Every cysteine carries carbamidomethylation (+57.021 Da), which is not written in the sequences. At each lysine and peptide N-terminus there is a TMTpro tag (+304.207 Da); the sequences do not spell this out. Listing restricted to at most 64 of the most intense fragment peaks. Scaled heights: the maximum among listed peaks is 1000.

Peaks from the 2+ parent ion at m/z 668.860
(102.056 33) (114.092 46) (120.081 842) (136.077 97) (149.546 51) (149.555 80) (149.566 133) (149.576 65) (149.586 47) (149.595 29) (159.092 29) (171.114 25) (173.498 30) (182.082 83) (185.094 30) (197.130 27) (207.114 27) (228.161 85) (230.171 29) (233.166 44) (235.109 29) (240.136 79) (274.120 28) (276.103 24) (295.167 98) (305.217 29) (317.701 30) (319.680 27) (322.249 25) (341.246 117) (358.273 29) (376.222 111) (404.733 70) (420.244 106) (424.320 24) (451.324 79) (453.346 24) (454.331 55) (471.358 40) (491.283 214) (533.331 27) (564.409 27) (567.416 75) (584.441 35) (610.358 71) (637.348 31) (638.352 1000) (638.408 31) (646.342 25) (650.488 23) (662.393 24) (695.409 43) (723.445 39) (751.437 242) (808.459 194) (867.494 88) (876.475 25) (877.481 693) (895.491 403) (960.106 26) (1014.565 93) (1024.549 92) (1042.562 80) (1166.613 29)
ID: DAFLGSFLY
Posterior probability: 99%
Mods: only the fixed ones
Elemental formula: C59[13C]7H94N10[15N]2O17
Intensity explained: 70%
Bond coverage: 8 of 8
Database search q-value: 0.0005
Protein match: Albumin (ALB, P02769)
Observed mass: 1335.705 Da
Cleavage: one end was not made by the enzyme
Peak annotations:
182.08  y1
295.17  y2
420.24  b1
491.28  b2
638.35  b3
751.44  b4
808.46  b5
895.49  b6
1042.56  b7
877.48  b6-H2O
1024.55  b7-H2O
610.36  a3
723.45  a4
867.49  a6
1014.57  a7
171.11  internal LG
207.11  internal SF-CO
235.11  internal SF
120.08  imm F
136.08  imm Y
305.22  tag ion

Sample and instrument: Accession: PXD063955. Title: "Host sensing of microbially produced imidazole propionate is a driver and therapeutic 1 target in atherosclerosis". The sample was taken from Mus musculus. Digest: trypsin. These are HCD spectra acquired on Orbitrap Fusion.